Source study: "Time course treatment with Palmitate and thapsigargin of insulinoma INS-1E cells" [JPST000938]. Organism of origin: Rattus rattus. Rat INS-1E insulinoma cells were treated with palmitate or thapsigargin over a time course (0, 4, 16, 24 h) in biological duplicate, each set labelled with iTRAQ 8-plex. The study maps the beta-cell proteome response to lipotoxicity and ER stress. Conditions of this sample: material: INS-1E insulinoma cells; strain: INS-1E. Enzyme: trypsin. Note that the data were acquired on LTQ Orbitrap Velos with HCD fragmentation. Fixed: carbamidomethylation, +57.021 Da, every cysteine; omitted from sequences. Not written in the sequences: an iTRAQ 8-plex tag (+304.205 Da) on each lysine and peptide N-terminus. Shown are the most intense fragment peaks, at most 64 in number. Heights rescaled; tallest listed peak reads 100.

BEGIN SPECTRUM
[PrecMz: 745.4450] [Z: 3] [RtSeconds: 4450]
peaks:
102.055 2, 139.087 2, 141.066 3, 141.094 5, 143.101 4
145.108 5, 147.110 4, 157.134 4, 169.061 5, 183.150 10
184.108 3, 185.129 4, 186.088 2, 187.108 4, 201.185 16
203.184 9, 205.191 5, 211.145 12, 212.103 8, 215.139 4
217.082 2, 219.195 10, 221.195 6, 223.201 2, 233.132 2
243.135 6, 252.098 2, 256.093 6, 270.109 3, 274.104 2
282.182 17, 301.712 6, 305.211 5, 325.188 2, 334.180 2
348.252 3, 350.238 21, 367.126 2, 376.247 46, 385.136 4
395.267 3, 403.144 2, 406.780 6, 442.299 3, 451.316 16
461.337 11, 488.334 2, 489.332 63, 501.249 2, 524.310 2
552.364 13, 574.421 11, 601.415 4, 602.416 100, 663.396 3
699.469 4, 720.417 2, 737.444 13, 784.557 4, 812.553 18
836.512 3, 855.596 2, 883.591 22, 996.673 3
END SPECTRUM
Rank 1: ALLPLALEGTDVGQTK (confidence 99%)
Modifications: only the fixed ones
Chemical formula: C86[13C]14H172N24[15N]2O30
Monoisotopic mass: 2233.3143 Da
From protein: Protein unc-45 homolog A (Unc45a, Q32PZ3)
Position in protein: 692-707
Residues whose order the peaks leave open: E8-D11, G13-Q14
Matched peaks:
mz,ion
602.416,b3
489.332,b2
376.247,b1
883.591,b6
812.553,b5
282.182,internal PLA
451.316,y1
737.444,y4
552.364,y2
211.145,internal LP
461.337,a2
574.421,a3
183.150,internal LP-CO
256.093,internal GTD-H2O
243.135,internal LE
305.211,whole tag
157.134,internal LA-CO
185.129,internal LA
215.139,internal LE-CO
699.469,b4
784.557,a5
836.512,y5
996.673,b7
395.267,internal LPLA
663.396,y3-NH3
348.252,a1
102.055,immonium E
274.104,internal GTD
217.082,internal TD
720.417,y4-NH3
403.144,internal EGTD
855.596,a6
524.310,internal PLALE
186.088,internal GQ